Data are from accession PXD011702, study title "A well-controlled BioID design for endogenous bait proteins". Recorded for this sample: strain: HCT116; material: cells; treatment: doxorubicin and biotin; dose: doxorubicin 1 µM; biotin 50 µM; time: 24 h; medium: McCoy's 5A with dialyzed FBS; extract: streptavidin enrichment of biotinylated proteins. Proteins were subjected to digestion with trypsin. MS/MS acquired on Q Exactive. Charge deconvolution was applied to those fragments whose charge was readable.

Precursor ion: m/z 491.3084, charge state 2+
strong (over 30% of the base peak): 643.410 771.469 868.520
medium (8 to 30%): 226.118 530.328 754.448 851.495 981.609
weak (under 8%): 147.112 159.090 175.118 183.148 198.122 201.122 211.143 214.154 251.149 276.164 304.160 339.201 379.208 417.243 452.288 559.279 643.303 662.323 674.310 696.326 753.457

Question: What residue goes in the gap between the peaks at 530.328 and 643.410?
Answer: Between the peaks lies a gap of 113.082, matching leucine or isoleucine (L/I), for which the residue mass is 113.084.

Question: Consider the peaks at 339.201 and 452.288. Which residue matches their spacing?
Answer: gap=113.087; residue=leucine or isoleucine (L/I); residue mass=113.084

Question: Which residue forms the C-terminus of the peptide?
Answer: R, arginine.

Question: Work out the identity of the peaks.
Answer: 175.12 y1; 304.16 y2; 417.24 y3; 530.33 y4; 643.41 y5; 771.47 y6; 868.52 y7; 211.14 b2; 339.20 b3; 452.29 b4; 753.46 y6-H2O; 754.45 y6-NH3; 851.50 y7-NH3; 183.15 a2; 981.61 precursor; 198.12 int(PQ-CO); 226.12 int(PQ)

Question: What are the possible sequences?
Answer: IPQLLLER 99%

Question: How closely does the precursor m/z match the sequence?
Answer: By calculation the m/z is 491.3082, which means an error of +0.4 ppm.

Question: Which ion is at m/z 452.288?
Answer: The ion b4 accounts for m/z 452.288: the first 4 residues (IPQL), charge 1+.

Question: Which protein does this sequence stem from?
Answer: ATP-dependent RNA helicase DHX30 (DHX30, Q7L2E3), residues 467 to 474.

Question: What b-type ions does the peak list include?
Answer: b2, b3 and b4.